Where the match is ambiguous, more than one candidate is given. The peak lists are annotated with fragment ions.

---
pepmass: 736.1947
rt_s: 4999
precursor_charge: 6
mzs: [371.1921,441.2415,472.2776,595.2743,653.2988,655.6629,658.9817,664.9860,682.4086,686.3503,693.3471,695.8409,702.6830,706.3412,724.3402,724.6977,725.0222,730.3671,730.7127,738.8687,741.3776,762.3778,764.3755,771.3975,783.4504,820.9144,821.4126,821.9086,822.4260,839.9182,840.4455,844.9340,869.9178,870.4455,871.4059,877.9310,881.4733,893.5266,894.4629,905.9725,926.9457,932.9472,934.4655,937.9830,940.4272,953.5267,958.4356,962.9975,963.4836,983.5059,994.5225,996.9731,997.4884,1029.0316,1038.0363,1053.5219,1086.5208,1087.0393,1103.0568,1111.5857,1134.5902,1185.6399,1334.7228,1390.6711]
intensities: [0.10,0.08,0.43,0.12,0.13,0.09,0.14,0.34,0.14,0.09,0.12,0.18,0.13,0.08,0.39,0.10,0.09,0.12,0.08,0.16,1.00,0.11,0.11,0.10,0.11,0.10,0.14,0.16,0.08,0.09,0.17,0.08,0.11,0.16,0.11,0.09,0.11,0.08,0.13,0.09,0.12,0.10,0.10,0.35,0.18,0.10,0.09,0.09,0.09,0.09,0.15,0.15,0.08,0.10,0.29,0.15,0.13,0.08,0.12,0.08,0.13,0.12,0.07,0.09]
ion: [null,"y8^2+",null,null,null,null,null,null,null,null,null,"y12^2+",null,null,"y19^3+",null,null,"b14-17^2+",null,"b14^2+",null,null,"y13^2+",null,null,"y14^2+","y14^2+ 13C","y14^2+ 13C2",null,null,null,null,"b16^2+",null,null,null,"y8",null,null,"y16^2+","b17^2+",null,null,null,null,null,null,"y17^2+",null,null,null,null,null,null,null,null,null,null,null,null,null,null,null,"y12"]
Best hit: IPVDASKPNPNDVEFDNLYLDMNGIIHPC[Propionamide]THPEDKPAPK - outside chance
Precursor neutral mass: 4411.125 Da

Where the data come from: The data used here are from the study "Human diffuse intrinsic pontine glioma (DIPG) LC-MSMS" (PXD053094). Sample from Homo sapiens. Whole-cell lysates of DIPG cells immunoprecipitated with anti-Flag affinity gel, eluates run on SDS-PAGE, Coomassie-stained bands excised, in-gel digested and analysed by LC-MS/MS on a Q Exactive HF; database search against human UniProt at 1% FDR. Experimental condition: material: anti-Flag immunoprecipitate from whole-cell lysate; extract: Flag affinity pull-down, SDS-PAGE gel bands. Digestion enzyme: trypsin. MS2 spectra: HCD, acquired on Q Exactive HF.